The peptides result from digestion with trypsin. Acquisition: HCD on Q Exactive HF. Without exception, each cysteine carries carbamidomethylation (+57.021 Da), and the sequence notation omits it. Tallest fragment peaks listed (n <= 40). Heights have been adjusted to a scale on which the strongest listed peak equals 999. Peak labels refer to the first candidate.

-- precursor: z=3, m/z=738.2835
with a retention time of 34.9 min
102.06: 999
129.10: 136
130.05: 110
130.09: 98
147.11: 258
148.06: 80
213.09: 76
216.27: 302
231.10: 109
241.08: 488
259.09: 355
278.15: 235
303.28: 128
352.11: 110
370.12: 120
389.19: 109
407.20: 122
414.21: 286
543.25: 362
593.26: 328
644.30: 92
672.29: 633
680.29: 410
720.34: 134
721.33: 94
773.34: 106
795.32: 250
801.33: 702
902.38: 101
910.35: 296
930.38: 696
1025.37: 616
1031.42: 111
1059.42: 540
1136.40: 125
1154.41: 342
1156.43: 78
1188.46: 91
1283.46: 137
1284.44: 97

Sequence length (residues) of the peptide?
Residues: 19.

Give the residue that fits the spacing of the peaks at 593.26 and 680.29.
The residue mass of serine (S) is 87.03, which matches the gap of 87.03.

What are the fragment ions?
y1 (147.11) | y2 (278.15) | y3 (407.20) | y5 (593.26) | y6 (680.29) | y7 (795.32) | y8 (910.35) | y9 (1025.37) | y10 (1154.41) | y11 (1283.46) | b4 (414.21) | b5 (543.25) | b6 (672.29) | b7 (801.33) | b8 (930.38) | b9 (1059.42) | b10 (1188.46) | y1-H2O (129.10) | y1-NH3 (130.09) | y3-H2O (389.19) | y10-H2O (1136.40) | a6 (644.30) | a7 (773.34) | a8 (902.38) | internal-EE-CO (231.10) | internal-EE-H2O (241.08) | internal-EE (259.09) | immonium E (102.06)

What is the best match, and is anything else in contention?
#1 RGAEEEEEEEDDDSGEEMK	almost certain, 99%